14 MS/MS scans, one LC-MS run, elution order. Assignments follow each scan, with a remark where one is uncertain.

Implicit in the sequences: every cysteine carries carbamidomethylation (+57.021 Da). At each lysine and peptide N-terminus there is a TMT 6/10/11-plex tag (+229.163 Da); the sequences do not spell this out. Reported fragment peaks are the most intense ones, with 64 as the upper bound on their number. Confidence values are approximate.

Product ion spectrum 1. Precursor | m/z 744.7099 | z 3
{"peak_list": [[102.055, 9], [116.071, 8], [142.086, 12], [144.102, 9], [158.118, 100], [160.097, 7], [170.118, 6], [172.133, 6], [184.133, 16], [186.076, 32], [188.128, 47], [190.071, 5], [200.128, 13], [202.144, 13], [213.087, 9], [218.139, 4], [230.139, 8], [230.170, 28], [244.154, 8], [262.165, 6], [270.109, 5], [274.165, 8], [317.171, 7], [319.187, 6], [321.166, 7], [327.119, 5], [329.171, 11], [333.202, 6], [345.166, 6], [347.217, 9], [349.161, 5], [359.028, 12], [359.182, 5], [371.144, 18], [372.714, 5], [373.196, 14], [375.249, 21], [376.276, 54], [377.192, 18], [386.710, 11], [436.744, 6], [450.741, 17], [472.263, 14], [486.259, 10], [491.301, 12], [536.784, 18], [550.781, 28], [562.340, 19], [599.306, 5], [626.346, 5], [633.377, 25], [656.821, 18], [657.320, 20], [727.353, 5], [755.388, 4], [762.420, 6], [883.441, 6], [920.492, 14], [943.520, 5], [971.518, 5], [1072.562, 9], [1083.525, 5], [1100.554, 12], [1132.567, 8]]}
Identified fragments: 376.276: y1 +K; 491.301: y2 +D; 562.340: y3 +A; 633.377: y4 +A; 762.420: y5 +E; 920.492: y7 +GT; 1132.567: y9 +PD; 386.710: b4²⁺; 450.741: b5²⁺ +Q; 971.518: b6 +A; 486.259: b6²⁺; 1100.554: b7 +E; 550.781: b7²⁺; 599.306: b8²⁺ +P; 656.821: b9²⁺ +D; 373.196: y5-NH3²⁺; 626.346: b3-NH3; 755.388: b4-NH3; 883.441: b5-NH3; 1083.525: b7-NH3; 943.520: a6; 1072.562: a7; 270.109: PDG internal; 102.055: imm. E; 230.170: tag ion; 657.320: b9²⁺ M+1
Candidates, best first:
1. QREEQAEPDGTEAADK [likely]

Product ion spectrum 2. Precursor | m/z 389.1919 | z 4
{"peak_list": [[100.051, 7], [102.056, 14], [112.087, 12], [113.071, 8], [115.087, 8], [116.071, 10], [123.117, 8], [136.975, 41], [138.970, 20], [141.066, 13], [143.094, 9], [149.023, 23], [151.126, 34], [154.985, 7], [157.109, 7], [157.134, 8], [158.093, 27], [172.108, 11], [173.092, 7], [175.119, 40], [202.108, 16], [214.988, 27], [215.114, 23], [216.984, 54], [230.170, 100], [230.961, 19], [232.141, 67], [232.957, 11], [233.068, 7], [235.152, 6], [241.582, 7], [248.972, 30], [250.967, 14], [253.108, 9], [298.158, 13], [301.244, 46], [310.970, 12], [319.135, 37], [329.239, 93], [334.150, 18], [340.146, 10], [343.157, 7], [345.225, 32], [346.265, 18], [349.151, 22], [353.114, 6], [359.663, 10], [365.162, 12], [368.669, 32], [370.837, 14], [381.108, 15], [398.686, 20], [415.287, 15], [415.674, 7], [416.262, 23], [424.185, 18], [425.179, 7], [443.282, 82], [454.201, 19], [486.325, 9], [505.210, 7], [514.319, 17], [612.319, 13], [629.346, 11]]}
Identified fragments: 175.119: y1 +R; 232.141: y2 +G; 345.225: y3 +L; 416.262: y4 +A; 349.151: y7²⁺ +GGE(ca); 398.686: y8²⁺ +V; 329.239: b1 +V; 443.282: b2 +N; 514.319: b3 +A; 629.346: b4 +D; 157.109: y1-H2O; 158.093: y1-NH3; 215.114: y2-NH3; 340.146: y7-H2O²⁺; 454.201: y9-H2O²⁺; 612.319: b4-NH3; 301.244: a1; 415.287: a2; 486.325: a3; 381.108: VGGE(ca) internal; 102.056: imm. E; 112.087: imm. R-NH3; 230.170: tag ion
Candidates, best first:
1. VNADEVGGEALGR with a calcium ion in place of two protons (+37.947 Da); the site is not settled [very likely]

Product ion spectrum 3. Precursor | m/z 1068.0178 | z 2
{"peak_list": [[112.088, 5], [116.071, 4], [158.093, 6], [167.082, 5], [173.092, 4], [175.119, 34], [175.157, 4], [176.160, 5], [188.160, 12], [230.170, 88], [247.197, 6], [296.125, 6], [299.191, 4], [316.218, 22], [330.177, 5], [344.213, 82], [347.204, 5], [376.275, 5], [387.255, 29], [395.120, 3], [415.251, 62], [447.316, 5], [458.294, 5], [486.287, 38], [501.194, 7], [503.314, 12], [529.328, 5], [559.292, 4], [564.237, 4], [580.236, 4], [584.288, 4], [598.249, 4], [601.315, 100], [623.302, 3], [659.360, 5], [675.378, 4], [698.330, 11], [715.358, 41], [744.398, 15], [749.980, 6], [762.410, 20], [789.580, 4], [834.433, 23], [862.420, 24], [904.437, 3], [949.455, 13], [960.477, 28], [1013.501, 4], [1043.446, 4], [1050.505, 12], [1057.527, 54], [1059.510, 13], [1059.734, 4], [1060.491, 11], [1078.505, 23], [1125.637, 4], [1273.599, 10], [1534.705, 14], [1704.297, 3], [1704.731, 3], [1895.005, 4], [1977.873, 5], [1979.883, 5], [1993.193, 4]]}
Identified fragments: 175.119: y1 +R; 347.204: y3 +TA; 675.378: y7; 762.410: y8 +S; 960.477: y10 +S(-h2o)E; 1057.527: y11 +P; 1273.599: y13 +SE; 1534.705: y15 +NF; 344.213: b1 +N; 415.251: b2 +A; 486.287: b3 +A; 601.315: b4 +D; 715.358: b5 +N; 862.420: b6 +F; 949.455: b7 +S; 1078.505: b8 +E; 158.093: y1-NH3; 330.177: y3-NH3; 744.398: y8-H2O; 584.288: b4-NH3; 698.330: b5-NH3; 1060.491: b8-H2O; 316.218: a1; 387.255: a2; 458.294: a3; 834.433: a6; 1050.505: a8; 1059.510: precursor-NH3²⁺; 167.082: PS(-h2o) internal; 173.092: TA internal; 296.125: EPS(-h2o) internal; 112.088: imm. R-NH3; 230.170: tag ion
Candidates, best first:
1. NAADNFSEPS(-h2o)ESSGAITAR [toss-up]
2. NAADNFSEPSES(-h2o)SGAITAR [long shot]
3. NAADNFSEPSE(-h2o)SSGAITAR [long shot]
Same sequence; the site is what is uncertain.

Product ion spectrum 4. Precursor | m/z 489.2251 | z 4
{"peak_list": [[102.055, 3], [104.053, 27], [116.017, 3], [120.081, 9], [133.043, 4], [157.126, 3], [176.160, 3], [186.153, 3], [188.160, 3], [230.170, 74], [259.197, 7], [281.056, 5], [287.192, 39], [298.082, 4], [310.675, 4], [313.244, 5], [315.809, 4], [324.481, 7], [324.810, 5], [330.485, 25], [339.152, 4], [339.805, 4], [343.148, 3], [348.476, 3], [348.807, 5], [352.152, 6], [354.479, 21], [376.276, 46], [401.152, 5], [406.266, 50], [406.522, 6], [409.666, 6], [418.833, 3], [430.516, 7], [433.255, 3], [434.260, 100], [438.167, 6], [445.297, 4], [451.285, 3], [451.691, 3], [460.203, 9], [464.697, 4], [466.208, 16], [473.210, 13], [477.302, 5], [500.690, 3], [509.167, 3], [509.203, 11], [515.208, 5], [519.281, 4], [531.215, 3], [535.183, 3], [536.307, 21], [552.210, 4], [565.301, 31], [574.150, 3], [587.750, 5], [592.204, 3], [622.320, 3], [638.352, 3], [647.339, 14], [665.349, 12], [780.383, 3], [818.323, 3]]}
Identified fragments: 376.276: y1 +K; 536.307: y2 +C; 352.152: y3²⁺ +E(ca); 818.323: y4 +D; 409.666: y4²⁺; 466.208: y5²⁺ +I; 587.750: y8²⁺ +GAD; 287.192: b1 +G; 434.260: b2 +F; 565.301: b3 +M; 519.281: y2-NH3; 343.148: y3-H2O²⁺; 401.152: y4-NH3²⁺; 515.208: y6-NH3²⁺; 259.197: a1; 406.266: a2; 104.053: imm. M; 120.081: imm. F; 133.043: imm. C(cam); 230.170: tag ion
Candidates, best first:
1. GFMTNGADIDECK and a calcium ion in place of two protons (+37.947 Da), position not fixed by the fragments [very likely]

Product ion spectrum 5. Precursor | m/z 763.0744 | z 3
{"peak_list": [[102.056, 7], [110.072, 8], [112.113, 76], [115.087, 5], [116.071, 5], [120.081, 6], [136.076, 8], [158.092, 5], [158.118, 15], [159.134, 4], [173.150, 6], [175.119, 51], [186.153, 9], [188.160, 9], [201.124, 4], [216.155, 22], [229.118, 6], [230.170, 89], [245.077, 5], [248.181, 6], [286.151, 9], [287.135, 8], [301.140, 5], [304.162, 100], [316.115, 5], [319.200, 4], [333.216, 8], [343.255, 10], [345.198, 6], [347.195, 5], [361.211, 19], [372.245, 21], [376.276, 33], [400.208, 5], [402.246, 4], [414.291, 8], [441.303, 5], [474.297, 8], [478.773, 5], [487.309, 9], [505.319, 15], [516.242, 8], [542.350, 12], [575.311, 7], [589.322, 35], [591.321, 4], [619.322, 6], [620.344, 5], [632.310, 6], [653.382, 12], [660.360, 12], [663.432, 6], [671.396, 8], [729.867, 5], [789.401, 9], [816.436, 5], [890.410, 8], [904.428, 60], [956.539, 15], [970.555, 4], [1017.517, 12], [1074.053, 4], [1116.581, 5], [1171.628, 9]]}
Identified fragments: 175.119: y1 +R; 304.162: y2 +E; 516.242: y4 +PD; 970.555: y6 +PK; 1171.628: y8 +NS; 361.211: b1 +M; 474.297: b2 +L; 589.322: b3 +D; 660.360: b4 +A; 789.401: b5 +E; 904.428: b6 +D; 1017.517: b7 +I; 1116.581: b8 +V; 158.092: y1-NH3; 286.151: y2-H2O; 287.135: y2-NH3; 333.216: a1; 201.124: LD-CO internal; 229.118: LD internal; 245.077: ED internal; 316.115: DAE internal; 542.350: SPK internal; 102.056: imm. E; 230.170: tag ion
Candidates, best first:
1. MLDAEDIVNSPKPDER [likely]

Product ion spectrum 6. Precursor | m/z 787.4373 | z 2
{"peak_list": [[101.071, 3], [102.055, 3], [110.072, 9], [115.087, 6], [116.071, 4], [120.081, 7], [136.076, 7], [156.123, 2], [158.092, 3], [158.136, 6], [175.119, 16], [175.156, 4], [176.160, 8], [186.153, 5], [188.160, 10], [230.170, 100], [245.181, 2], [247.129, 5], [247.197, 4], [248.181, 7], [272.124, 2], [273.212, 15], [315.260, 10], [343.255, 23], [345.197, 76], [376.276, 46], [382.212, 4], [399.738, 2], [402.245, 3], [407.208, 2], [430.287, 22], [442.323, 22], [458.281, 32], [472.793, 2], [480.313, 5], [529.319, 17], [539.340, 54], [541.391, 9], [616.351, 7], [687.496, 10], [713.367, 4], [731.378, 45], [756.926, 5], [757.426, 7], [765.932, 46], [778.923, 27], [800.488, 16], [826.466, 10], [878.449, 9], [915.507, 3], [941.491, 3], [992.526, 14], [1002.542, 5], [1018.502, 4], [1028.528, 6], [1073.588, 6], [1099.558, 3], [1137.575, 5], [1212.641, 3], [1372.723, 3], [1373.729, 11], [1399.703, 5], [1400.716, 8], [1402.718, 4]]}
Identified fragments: 376.276: y1 +K; 539.340: y2 +Y; 345.197: b1 +D; 458.281: b2 +I; 529.319: b3 +A; 616.351: b4 +S; 731.378: b5 +D; 878.449: b6 +F; 713.367: b5-H2O; 430.287: a2; 120.081: imm. F; 136.076: imm. Y; 230.170: tag ion
Candidates, best first:
1. DIASDFRYK with an M+1 precursor [very likely]
PTMs: only the fixed ones | Explained intensity: 52%

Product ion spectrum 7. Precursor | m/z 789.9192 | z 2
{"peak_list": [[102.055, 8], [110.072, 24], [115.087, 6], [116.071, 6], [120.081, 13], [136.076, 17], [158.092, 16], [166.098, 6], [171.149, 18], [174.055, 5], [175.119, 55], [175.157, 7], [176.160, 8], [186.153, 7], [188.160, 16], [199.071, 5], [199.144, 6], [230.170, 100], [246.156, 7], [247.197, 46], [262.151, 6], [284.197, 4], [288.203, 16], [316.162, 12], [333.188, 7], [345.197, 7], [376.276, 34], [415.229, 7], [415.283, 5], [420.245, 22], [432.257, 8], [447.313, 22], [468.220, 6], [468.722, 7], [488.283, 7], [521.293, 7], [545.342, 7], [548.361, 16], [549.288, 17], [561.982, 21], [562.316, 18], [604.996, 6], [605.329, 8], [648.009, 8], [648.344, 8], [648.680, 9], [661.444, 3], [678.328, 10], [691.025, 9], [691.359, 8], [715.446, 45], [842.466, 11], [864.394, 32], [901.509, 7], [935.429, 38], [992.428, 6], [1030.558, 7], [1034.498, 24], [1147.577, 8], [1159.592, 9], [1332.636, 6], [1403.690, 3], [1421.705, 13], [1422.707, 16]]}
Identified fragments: 175.119: y1 +R; 246.156: y2 +A; 333.188: y3 +S; 432.257: y4 +V; 545.342: y5 +I; 715.446: y7 +AV; 901.509: y9 +AD; 1030.558: y10 +E; 1159.592: y11 +E; 420.245: b1 +W(kyn); 549.288: b2 +E; 678.328: b3 +E; 864.394: b5 +AD; 935.429: b6 +A; 1034.498: b7 +V; 1147.577: b8 +I; 158.092: y1-NH3; 316.162: y3-NH3; 415.229: y4-NH3; 521.293: a2; 284.197: AVI internal; 102.055: imm. E; 230.170: tag ion
Candidates, best first:
1. W(kyn)EEADAVIVSAR [very likely]
PTMs: oxidation to kynurenine on W1 | Explained intensity: 49%

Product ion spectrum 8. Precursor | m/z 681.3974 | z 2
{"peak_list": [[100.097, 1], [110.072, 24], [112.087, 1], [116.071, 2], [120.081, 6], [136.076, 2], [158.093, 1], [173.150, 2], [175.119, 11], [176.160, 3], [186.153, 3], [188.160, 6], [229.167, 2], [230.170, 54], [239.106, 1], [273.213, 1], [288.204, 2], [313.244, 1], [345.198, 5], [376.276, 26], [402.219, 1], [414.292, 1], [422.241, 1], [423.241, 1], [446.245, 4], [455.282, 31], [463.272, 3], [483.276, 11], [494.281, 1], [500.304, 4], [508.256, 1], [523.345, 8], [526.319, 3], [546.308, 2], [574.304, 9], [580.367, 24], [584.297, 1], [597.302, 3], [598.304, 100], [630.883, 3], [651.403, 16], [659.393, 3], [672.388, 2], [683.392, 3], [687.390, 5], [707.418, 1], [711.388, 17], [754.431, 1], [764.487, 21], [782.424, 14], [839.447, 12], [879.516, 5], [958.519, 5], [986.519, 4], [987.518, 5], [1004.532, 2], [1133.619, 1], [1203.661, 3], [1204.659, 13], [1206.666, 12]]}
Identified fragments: none made
Candidates, best first: not identified

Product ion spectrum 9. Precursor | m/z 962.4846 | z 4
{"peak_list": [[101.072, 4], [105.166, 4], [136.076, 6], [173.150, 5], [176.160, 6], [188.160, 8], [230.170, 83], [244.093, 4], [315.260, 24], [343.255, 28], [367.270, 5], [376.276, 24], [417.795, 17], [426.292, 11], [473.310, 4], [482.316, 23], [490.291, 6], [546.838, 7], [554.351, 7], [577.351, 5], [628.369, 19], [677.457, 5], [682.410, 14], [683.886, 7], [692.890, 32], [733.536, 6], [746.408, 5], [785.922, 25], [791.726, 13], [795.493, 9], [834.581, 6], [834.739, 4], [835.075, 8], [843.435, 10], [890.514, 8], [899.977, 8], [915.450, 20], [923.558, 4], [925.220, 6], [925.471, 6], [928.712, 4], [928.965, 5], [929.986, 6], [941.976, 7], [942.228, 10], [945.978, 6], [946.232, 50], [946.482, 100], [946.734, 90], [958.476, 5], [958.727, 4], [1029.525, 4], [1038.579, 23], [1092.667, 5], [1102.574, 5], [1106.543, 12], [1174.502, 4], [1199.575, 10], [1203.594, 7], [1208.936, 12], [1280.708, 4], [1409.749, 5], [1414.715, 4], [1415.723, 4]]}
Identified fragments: 376.276: y1 +K; 733.536: y2 +K; 367.270: y2²⁺; 834.581: y3 +T; 417.795: y3²⁺; 482.316: y4²⁺ +E; 1092.667: y5 +E; 546.838: y5²⁺; 628.369: y6²⁺ +Y; 692.890: y7²⁺ +E; 785.922: y9²⁺ +AD; 843.435: y10²⁺ +D; 899.977: y11²⁺ +L; 791.726: y15³⁺; 834.739: y16³⁺ +E; 915.450: y18³⁺ +LE; 343.255: b1 +L; 490.291: b2 +M(ox); 746.408: b4 +QQ; 1102.574: b7 +LQD; 473.310: y4-H2O²⁺; 683.886: y7-H2O²⁺; 426.292: b2-CH4SO; 554.351: b3-CH4SO; 682.410: b4-CH4SO; 795.493: b5-CH4SO; 923.558: b6-CH4SO; 1038.579: b7-CH4SO; 1280.708: b9-CH4SO; 1409.749: b10-CH4SO; 315.260: a1; 946.232: precursor-CH4SO⁴⁺; 101.072: imm. Q; 136.076: imm. Y; 230.170: tag ion; 835.075: y16³⁺ M+1; 946.482: precursor-CH4SO⁴⁺ M+1; 946.734: precursor-CH4SO⁴⁺ M+2
Candidates, best first:
1. LM(ox)QQLQDLEECREELDADEYEETKK with an M+1 precursor [near certain]
PTMs: oxidation on M2 | Explained intensity: 82%

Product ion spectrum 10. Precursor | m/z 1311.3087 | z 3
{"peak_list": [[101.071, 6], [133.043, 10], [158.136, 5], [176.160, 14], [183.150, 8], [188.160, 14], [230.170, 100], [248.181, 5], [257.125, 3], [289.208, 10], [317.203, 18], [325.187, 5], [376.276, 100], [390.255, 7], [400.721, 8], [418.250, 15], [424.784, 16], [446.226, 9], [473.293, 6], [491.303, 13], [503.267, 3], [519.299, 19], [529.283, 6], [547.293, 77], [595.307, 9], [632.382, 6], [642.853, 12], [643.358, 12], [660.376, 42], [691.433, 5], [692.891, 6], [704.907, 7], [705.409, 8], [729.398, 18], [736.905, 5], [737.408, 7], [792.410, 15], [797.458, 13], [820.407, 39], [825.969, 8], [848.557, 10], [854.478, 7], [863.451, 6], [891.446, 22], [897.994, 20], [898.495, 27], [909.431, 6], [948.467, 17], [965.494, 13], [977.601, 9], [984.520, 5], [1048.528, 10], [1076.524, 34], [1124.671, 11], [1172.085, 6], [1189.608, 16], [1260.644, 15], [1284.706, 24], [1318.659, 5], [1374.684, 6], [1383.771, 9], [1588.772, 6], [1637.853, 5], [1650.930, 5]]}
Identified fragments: 376.276: y1 +K; 491.303: y2 +D; 848.557: y3 +K; 424.784: y3²⁺; 977.601: y4 +E; 1124.671: y5 +F; 1284.706: y6 +C; 642.853: y6²⁺; 1383.771: y7 +V; 797.458: y9²⁺ +PL; 1650.930: y10 +G; 825.969: y10²⁺; 854.478: y11²⁺ +G; 897.994: y12²⁺ +S; 317.203: b1 +S; 418.250: b2 +T; 547.293: b3 +E; 660.376: b4 +L; 820.407: b5 +C; 891.446: b6 +A; 948.467: b7 +G; 1076.524: b8 +Q; 1189.608: b9 +L; 1260.644: b10 +A; 1374.684: b12 +GG; 1588.772: b14 +VD; 473.293: y2-H2O; 529.283: b3-H2O; 289.208: a1; 390.255: a2; 519.299: a3; 632.382: a4; 792.410: a5; 863.451: a6; 1048.528: a8; 257.125: AGQ internal; 325.187: GGPL internal; 101.071: imm. Q; 133.043: imm. C(cam); 230.170: tag ion; 643.358: y6²⁺ M+1; 898.495: y12²⁺ M+1
Candidates, best first:
1. STELCAGQLAGGVDSCQ(deam)GDSGGPLVCFEKDK with an M+1 precursor [likely]
2. STELCAGQLAGGVDSCQGDSGGPLVCFEKDK with an M+2 precursor [long shot]
Either deamidation, or the instrument picked a heavier isotope.

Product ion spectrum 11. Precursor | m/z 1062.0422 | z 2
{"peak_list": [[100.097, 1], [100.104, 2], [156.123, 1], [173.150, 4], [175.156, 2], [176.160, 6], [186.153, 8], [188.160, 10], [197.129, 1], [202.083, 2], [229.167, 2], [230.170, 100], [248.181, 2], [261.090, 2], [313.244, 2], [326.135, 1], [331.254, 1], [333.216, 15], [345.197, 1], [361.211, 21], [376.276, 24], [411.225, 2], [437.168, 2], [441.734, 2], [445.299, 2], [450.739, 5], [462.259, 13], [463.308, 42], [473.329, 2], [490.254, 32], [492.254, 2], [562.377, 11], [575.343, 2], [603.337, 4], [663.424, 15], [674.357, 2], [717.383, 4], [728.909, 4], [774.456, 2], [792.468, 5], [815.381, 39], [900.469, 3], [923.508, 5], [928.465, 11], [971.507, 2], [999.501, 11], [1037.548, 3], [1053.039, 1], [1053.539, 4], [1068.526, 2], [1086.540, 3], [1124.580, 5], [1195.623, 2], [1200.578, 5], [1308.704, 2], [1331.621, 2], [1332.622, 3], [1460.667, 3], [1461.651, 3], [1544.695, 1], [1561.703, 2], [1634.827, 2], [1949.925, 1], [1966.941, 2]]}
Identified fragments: 376.276: y1 +K; 463.308: y2 +S; 562.377: y3 +V; 663.424: y4 +T; 792.468: y5 +E; 923.508: y6 +M; 1037.548: y7 +N; 1124.580: y8 +S; 1195.623: y9 +A; 1308.704: y10 +L; 361.211: b1 +M; 490.254: b2 +E; 603.337: b3 +I; 815.381: b5 +D(-h2o)D; 928.465: b6 +L; 999.501: b7 +A; 1086.540: b8 +S; 1200.578: b9 +N; 1331.621: b10 +M; 1460.667: b11 +E; 1561.703: b12 +T; 445.299: y2-H2O; 774.456: y5-H2O; 1068.526: b8-H2O; 1544.695: b12-NH3; 333.216: a1; 462.259: a2; 575.343: a3; 900.469: a6; 971.507: a7; 1053.039: precursor-H2O²⁺; 202.083: SN internal; 261.090: ME internal; 326.135: ID(-h2o)D internal; 230.170: tag ion; 1332.622: b10 M+1
Candidates, best first:
1. MEID(-h2o)DLASNMETVSK [toss-up]
2. MEIDD(-h2o)LASNMETVSK [toss-up]
Same sequence; the site is what is uncertain.

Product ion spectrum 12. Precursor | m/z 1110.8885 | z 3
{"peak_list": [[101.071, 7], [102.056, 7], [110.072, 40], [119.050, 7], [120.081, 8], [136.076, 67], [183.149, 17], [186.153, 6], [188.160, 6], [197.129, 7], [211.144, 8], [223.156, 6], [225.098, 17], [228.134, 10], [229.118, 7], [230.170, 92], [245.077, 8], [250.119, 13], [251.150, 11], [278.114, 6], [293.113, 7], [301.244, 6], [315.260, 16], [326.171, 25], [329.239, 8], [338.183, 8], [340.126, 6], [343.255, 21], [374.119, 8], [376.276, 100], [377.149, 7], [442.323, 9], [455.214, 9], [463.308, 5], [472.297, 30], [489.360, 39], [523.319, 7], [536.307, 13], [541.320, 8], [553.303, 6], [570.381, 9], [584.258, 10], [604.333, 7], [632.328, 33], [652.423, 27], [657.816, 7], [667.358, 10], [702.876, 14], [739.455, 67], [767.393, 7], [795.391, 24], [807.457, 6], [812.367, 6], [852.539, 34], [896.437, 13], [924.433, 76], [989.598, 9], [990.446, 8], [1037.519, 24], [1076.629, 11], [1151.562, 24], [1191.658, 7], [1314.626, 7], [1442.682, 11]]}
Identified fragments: 376.276: y1 +K; 489.360: y2 +I; 652.423: y3 +Y; 739.455: y4 +S; 852.539: y5 +L; 989.598: y6 +H; 1076.629: y7 +S; 1191.658: y8 +D; 343.255: b1 +I; 472.297: b2 +E; 632.328: b3 +C; 795.391: b4 +Y; 924.433: b5 +E; 1037.519: b6 +I; 1151.562: b7 +N; 1314.626: b8 +Y; 1442.682: b9 +Q; 315.260: a1; 604.333: a3; 767.393: a4; 896.437: a5; 183.149: PL-CO internal; 211.144: PL internal; 223.156: HL-CO internal; 225.098: SH internal; 228.134: IN internal; 229.118: LD internal; 245.077: DE internal; 250.119: NY-CO internal; 251.150: HL internal; 278.114: NY internal; 293.113: YE internal; 326.171: PLD internal; 338.183: SHL internal; 340.126: DSH internal; 374.119: DEE internal; 455.214: PLDE internal; 584.258: PLDEE internal; 101.071: imm. Q; 102.056: imm. E; 110.072: imm. H; 136.076: imm. Y; 230.170: tag ion
Candidates, best first:
1. IECYEINYQPLDEELDSHLSYIK with an M+1 precursor [likely]
2. IECYEINYQ(deam)PLDEELDSHLSYIK [long shot]
Either deamidation, or the instrument picked a heavier isotope.

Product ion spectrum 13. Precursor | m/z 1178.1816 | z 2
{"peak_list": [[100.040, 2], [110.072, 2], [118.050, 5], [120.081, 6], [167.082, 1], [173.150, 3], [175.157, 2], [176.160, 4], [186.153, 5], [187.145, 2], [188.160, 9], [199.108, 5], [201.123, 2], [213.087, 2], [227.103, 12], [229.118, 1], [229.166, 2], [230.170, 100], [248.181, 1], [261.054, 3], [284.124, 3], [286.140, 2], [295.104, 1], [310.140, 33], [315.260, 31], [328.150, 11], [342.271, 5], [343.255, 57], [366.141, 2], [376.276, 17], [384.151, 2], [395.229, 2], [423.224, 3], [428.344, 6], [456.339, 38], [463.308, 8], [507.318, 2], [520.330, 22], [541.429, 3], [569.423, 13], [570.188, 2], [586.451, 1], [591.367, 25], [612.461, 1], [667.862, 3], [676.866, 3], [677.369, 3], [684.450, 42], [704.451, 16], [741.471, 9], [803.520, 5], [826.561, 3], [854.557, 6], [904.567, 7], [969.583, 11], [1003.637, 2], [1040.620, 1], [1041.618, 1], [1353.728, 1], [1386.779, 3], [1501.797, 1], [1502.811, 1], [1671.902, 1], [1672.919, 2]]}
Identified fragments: 376.276: y1 +K; 463.308: y2 +S; 520.330: y3 +G; 591.367: y4 +A; 704.451: y5 +I; 803.520: y6 +V; 904.567: y7 +T; 1003.637: y8 +V; 1386.779: y12; 1501.797: y13 +D; 1671.902: y15 +GL; 343.255: b1 +I; 456.339: b2 +I; 569.423: b3 +L; 684.450: b4 +D; 741.471: b5 +G; 854.557: b6 +L; 969.583: b7 +D; 1040.620: b8 +A; 315.260: a1; 428.344: a2; 541.429: a3; 826.561: a6; 201.123: TV internal; 229.118: LD internal; 286.140: LDG internal; 384.151: AD(-h2o)NT internal; 230.170: tag ion; 1041.618: b8 M+1; 1502.811: y13 M+1; 1672.919: y15 M+1
Candidates, best first:
1. IILDGLDAD(-h2o)NTVTVIAGSK [likely]
2. IILDGLDADNT(-h2o)VTVIAGSK [long shot]
Same sequence; the site is what is uncertain.

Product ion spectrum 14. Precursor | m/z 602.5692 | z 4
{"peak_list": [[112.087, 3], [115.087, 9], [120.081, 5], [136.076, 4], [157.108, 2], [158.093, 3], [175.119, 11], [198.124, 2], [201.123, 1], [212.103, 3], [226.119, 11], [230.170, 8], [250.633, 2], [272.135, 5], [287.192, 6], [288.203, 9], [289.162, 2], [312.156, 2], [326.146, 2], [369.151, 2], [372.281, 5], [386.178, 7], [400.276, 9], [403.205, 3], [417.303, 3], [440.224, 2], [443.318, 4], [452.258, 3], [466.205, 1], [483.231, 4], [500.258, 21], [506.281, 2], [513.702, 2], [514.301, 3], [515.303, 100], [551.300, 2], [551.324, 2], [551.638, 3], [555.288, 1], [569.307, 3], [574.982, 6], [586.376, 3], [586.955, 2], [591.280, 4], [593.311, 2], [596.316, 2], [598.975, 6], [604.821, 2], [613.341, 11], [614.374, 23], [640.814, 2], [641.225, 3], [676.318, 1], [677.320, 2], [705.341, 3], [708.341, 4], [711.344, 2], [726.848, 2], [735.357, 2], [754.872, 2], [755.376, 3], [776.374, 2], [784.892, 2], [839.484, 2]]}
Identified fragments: 175.119: y1 +R; 289.162: y2 +N; 403.205: y3 +N; 500.258: y4 +P; 250.633: y4²⁺; 613.341: y5 +L; 735.357: y12²⁺; 784.892: y13²⁺ +V; 287.192: b1 +G; 400.276: b2 +L; 515.303: b3 +D; 614.374: b4 +V; 839.484: b6 +PQ; 157.108: y1-H2O; 158.093: y1-NH3; 272.135: y2-NH3; 386.178: y3-NH3; 483.231: y4-NH3; 596.316: y5-NH3; 513.702: y8-NH3²⁺; 726.848: y12-NH3²⁺; 776.374: y13-NH3²⁺; 372.281: a2; 586.376: a4; 198.124: PQ-CO internal; 201.123: SL internal; 212.103: PN internal; 226.119: PQ internal; 312.156: DVP internal; 326.146: PNN internal; 112.087: imm. R-NH3; 136.076: imm. Y; 230.170: tag ion
Candidates, best first:
1. GLDVPQVSLIINYDLPNNR and a calcium ion in place of two protons (+37.947 Da), position not fixed by the fragments [very likely]

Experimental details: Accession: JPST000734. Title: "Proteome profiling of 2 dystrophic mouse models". The sample under study is from Mus musculus. Sample details: strain: C57BL/6 background; material: tibialis anterior muscle; health: mixed: healthy and Duchenne muscular dystrophy models; multiplexed genotypes: wild type, mdx, mdx52 (3 mice each); fraction: IEF fraction 23. Proteins were cut into peptides with trypsin. MS instrument: Q Exactive | fragmentation: HCD.